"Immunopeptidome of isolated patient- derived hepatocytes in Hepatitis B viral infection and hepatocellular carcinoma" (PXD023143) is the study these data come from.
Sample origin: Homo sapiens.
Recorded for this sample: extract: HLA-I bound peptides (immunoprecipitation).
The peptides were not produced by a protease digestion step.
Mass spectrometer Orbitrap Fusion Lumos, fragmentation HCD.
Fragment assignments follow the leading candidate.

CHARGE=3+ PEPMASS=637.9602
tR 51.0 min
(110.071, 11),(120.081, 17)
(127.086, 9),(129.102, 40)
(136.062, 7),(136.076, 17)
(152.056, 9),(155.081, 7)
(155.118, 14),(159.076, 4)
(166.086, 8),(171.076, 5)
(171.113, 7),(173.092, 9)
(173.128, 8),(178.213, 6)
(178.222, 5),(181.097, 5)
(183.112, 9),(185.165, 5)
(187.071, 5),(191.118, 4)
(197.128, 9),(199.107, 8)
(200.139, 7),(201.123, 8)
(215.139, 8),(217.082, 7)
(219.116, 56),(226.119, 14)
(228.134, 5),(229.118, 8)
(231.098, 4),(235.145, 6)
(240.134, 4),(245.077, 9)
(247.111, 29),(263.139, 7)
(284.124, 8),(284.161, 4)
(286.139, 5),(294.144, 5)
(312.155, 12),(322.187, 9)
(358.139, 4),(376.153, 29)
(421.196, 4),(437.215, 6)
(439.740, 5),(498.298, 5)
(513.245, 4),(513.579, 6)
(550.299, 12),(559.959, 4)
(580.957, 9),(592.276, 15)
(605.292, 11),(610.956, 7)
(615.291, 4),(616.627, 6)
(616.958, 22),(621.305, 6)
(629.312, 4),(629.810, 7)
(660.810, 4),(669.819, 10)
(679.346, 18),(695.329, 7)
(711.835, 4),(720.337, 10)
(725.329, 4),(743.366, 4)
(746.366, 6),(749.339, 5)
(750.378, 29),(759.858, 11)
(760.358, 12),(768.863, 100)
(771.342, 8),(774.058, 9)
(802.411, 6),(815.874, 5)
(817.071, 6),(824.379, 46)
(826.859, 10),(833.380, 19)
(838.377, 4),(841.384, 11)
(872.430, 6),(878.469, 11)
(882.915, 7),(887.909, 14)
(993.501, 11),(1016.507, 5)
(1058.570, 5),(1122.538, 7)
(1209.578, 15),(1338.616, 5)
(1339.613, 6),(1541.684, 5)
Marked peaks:
- y1+, 166.09
- y2+, 322.19
- y3+, 437.22
- y4+, 550.30
- y5+, 679.35
- y6+, 750.38
- y7+, 878.47
- y7++, 439.74
- y8+, 993.50
- y9+, 1122.54
- y10+, 1209.58
- y10++, 605.29
- y11+, 1338.62
- y11++, 669.82
- y12++, 720.34
- y13++, 768.86
- y14++, 833.38
- y15++, 882.92
- b2+, 247.11
- b3+, 376.15
- y11-H2O++, 660.81
- y13-H2O++, 759.86
- y13-NH3++, 760.36
- y14-H2O++, 824.38
- b2-CH4SO+, 183.11
- b3-CH4SO+, 312.16
- b3-H2O+, 358.14
- a2+, 219.12
- precursor-CH4SO+++, 616.63
- int(PT-CO), 171.11
- int(PT-H2O), 181.10
- int(PT), 199.11
- int(KA), 200.14
- int(VE-CO), 201.12
- int(ES), 217.08
- int(VE), 229.12
- int(TE), 231.10
- int(ED), 245.08
- immonium F, 120.08
- y11+ iso1, 1339.61
Best hit: M[Oxidation]VEPTESEDKAELDRF
ID confidence: 0.99
Alternative assignments: none
Elemental formula: C80H126N20O32S | Mass error: +1.0 ppm | Explained intensity: 57% | Cleavages seen: 15 of 15 | From protein: Glycine dehydrogenase (decarboxylating), mitochondrial (GLDC, P23378) | Protein positions: 904-919 | Precursor neutral mass: 1910.859 Da | Residues the ladder does not order: none